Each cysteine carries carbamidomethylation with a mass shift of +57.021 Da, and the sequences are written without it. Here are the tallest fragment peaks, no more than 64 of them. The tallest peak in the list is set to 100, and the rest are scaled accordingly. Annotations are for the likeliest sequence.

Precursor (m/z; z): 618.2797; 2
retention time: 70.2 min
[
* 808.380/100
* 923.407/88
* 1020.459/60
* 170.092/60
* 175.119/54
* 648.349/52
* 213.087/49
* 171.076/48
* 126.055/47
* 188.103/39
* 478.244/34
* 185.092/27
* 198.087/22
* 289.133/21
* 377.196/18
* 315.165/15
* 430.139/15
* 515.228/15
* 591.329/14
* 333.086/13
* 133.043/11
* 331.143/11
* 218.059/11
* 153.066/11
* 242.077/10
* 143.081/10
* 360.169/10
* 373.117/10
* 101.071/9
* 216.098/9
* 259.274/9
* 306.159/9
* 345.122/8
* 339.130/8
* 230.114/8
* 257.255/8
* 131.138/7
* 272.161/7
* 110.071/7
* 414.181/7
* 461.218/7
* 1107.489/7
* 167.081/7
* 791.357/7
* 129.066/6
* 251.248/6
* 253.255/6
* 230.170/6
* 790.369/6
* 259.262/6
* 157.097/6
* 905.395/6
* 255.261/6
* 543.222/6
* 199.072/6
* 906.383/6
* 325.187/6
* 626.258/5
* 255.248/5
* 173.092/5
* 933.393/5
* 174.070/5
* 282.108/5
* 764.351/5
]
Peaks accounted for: 175.119 y1, 306.159 y2, 377.196 y3, 478.244 y4, 591.329 y5, 648.349 y6, 808.380 y7, 923.407 y8, 1020.459 y9, 1107.489 y10, 216.098 b2, 289.133 y2-17, 360.169 y3-17, 461.218 y4-17, 790.369 y7-18, 791.357 y7-17, 905.395 y8-18, 906.383 y8-17, 198.087 b2-18, 199.072 b2-17, 101.071 a1, 188.103 a2, 157.097 int(SP-28), 167.081 int(SP-18), 173.092 int(TA), 185.092 int(SP), 213.087 int(PD), 218.059 int(CG), 272.161 int(GLT), 331.143 int(CGL), 333.086 int(DCG), 373.117 int(PDC), 430.139 int(PDCG), 543.222 int(PDCGL), 133.043 imm. C(cam)
Assignment: QSPDCGLTAMR, 99%
Elemental formula: C48H82N16O18S2 | Precursor mass error: +1.1 ppm | Bond coverage: 10 of 10 | Protein: Uncharacterized protein (MGAL_10B059614, A0A8B6GGY4) | Residues: 76-86 | Observed mass: 1234.545 Da | Order not shown by the fragments: none

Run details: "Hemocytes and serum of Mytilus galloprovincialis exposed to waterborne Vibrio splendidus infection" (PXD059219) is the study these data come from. Derived from Mytilus galloprovincialis. Experimental condition: run type: fraction series; material: hemocytes; tmt mix: 5 control and 5 Vibrio splendidus infected pools; fraction: high pH fraction 1. The protease here was trypsin. The instrument used was LTQ Orbitrap Elite.